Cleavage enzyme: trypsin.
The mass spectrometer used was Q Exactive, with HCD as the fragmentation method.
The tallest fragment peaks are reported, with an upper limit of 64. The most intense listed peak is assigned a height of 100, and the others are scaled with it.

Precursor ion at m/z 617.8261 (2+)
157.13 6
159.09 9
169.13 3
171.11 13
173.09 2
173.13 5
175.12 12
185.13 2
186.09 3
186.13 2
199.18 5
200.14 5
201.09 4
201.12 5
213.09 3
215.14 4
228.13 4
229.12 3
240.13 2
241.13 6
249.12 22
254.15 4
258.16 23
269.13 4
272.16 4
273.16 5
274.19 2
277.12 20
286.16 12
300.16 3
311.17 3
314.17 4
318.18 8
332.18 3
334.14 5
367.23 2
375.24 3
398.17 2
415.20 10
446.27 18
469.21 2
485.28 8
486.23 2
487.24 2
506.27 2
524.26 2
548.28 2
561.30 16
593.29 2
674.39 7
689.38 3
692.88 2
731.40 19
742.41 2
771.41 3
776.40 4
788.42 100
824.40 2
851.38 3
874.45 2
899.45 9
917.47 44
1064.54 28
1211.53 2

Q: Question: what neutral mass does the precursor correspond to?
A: 1233.638 Da, where the mass equals 2 times (m/z − 1.00728).

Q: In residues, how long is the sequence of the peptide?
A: A total of 12 residues.

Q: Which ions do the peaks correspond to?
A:
b2 171.11
int. AT 173.09
int. TV-28 173.13
y1 175.12
int. TV 201.12
int. GGL 228.13
int. LD 229.12
int. FE-28 249.12
int. ATV-18 254.15
int. ATV 272.16
y2 274.19
int. FE 277.12
int. LDA 300.16
b3 318.18
int. FEG 334.14
y3 375.24
y4 446.27
b5-18 486.23
y10-17(2+) 524.26
y5 561.30
y6 674.39
y7 731.40
y8 788.42
y9-18 899.45
y9 917.47
y10 1064.54

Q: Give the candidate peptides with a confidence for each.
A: GIFEGGLDATVR, probability 99%

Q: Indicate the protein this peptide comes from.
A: Coatomer subunit alpha (LOC104241265, A0A1U7XY02, Nicotiana sylvestris), residues 816 to 827; the same sequence is also encoded elsewhere (other genes: 3).

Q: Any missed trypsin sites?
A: No.

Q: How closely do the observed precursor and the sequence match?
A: By calculation the m/z is 617.8250, which means an error of +1.9 ppm.